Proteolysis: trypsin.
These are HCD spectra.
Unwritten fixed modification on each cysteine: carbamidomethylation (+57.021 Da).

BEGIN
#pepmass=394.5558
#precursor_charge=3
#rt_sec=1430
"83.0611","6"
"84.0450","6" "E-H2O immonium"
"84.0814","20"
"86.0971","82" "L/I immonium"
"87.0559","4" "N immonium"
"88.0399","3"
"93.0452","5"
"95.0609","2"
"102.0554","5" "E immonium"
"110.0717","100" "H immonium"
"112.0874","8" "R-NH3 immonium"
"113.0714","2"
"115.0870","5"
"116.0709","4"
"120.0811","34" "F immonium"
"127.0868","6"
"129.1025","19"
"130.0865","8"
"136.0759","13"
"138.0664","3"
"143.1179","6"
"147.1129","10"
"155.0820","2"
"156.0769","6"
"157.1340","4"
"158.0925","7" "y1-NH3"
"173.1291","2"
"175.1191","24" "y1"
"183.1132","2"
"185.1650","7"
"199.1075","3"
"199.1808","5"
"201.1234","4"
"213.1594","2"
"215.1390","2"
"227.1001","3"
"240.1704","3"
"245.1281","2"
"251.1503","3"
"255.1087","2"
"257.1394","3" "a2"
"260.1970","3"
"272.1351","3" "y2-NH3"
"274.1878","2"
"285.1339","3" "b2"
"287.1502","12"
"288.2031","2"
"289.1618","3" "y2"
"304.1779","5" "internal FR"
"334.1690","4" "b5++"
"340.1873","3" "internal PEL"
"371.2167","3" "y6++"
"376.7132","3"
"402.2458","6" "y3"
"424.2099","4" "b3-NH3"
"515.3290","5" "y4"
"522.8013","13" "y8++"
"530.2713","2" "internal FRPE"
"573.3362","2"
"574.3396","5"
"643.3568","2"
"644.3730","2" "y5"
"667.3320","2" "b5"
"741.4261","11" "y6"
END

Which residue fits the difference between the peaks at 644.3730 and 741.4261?
That is a gap of 97.0531, so it matches proline (P) (residue mass 97.0528).

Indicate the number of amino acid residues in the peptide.
The peptide has 9 residues.

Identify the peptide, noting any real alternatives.
HFRPELLNR, 0.99

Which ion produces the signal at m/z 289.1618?
The peak at m/z 289.1618 is the ion y2, which here means the last 2 residues (NR), charge 1+.